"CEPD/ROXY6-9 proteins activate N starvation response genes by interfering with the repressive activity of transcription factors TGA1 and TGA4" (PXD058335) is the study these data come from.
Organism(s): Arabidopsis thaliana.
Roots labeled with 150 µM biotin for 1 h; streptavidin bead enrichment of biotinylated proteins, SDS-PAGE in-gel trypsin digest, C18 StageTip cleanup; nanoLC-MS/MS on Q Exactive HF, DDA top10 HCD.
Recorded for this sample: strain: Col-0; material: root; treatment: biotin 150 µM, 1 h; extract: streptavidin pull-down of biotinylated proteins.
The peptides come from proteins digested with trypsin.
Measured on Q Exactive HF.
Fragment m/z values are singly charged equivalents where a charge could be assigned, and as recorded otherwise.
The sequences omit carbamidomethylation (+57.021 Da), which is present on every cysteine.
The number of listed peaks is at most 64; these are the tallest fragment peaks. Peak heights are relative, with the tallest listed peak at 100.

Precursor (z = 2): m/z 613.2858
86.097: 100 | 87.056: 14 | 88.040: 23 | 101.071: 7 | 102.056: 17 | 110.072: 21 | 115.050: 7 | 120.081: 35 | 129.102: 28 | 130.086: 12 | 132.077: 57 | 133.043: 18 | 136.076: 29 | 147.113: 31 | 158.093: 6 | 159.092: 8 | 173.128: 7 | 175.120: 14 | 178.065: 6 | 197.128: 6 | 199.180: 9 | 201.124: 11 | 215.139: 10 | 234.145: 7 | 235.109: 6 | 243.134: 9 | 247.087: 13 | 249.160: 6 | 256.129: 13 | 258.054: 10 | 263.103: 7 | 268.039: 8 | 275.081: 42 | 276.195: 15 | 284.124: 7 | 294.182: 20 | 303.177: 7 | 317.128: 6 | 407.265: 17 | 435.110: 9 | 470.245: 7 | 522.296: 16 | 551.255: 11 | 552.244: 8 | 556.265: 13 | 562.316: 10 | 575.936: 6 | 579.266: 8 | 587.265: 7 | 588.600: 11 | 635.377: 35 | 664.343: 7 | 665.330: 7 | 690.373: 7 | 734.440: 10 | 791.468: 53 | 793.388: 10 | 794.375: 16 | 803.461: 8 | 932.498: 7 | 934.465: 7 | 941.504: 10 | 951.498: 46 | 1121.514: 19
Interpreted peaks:
| m/z | ion |
|---|---|
| 147.113 | y1 |
| 294.182 | y2 |
| 407.265 | y3 |
| 522.296 | y4 |
| 635.377 | y5 |
| 734.440 | y6 |
| 791.468 | y7 |
| 951.498 | y8 |
| 556.265 | y9 2+ |
| 275.081 | b2 |
| 435.110 | b3 |
| 129.102 | y1-H2O |
| 130.086 | y1-NH3 |
| 934.465 | y8-NH3 |
| 258.054 | b2-NH3 |
| 87.056 | a1 |
| 247.087 | a2 |
| 317.128 | int(CGV) |
| 86.097 | imm L/I |
| 88.040 | imm D |
| 120.081 | imm F |
| 133.043 | imm C(cam) |
Match: NCCGVLDLFK 0.99
Precursor mass error: -4.9 ppm
Stretches of unproven order: none